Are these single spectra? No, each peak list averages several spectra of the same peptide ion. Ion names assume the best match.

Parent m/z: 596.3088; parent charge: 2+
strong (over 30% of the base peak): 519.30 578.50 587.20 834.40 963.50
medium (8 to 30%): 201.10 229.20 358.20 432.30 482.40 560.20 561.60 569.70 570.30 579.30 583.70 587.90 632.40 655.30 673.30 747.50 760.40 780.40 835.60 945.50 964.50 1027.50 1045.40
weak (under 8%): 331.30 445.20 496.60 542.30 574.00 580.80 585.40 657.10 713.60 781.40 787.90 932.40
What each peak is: 201.10 = a2, 229.20 = b2, 331.30 = y3, 358.20 = b3, 432.30 = y4, 445.20 = b4, 482.40 = y9++, 519.30 = y5, 542.30 = b5-H2O, 560.20 = b5, 587.20 = precursor-H2O++, 632.40 = y6, 655.30 = b6-H2O, 673.30 = b6, 747.50 = y7, 760.40 = b7, 834.40 = y8, 835.60 = y8 iso1, 932.40 = b9, 945.50 = y9-H2O, 963.50 = y9, 964.50 = y9 iso1, 1027.50 = b10-H2O, 1045.40 = b10
Matches:
#1 DLESDISTALK | very strong, 99%
Modified residues: none
Elemental formula: C50H86N12O21
Intensity explained: 76%
Bond coverage: 9 of 10
Source protein: Nucleoporin nup186 (nup186, P78847)
Protein positions: 145-155

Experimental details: Taxon: Schizosaccharomyces pombe. Spectra were acquired by CID fragmentation. MS2 resolution: low (0.5 m/z tolerance).